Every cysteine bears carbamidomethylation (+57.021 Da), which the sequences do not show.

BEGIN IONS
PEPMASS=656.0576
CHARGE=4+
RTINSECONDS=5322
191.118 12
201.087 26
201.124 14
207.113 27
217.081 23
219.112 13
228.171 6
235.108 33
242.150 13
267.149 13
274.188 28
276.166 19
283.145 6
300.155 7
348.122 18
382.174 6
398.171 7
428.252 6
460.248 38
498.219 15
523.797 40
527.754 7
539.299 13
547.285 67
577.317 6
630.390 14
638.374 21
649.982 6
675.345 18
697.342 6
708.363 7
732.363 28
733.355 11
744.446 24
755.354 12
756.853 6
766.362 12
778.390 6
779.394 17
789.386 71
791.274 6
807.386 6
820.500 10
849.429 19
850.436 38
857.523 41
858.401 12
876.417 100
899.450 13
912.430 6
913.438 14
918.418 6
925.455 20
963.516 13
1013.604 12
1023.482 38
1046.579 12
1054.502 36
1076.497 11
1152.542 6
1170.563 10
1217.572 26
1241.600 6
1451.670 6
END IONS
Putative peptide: AEVKPGDLDEYYAFFSGGQSGEVR [near certain, 99%]
Molecular formula: C117H169N29O40
Monoisotopic mass: 2620.2082 Da
Bond coverage: 17 of 23
Peak identities:
* 876.417 = y9+
* 789.386 = y8+
* 547.285 = y5+
* 460.248 = y4+
* 1023.482 = y10+
* 1054.502 = b10+
* 235.108 = internal YA
* 274.188 = y2+
* 732.363 = y7+
* 207.113 = internal YA-CO
* 1217.572 = b11+
* 201.087 = b2+
* 925.455 = b9+
* 675.345 = y6+
* 498.219 = internal PGDLD
* 219.112 = internal AF
* 191.118 = internal AF-CO
* 858.401 = y9-H2O+
* 1170.563 = y11+
* 398.171 = internal YYA
* 300.155 = b3+
* 527.754 = b10++
* 1152.542 = y11-H2O+
* 228.171 = internal VK
* 697.342 = b7+
* 428.252 = b4+
* 1451.670 = b13+
* 382.174 = internal YAF
* 1241.600 = y12+

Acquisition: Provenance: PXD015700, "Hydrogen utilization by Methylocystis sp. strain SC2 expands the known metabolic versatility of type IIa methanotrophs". The sample originates from Methylocystis hydrogenophila. Protein cleavage by trypsin. MS/MS acquired on Q Exactive.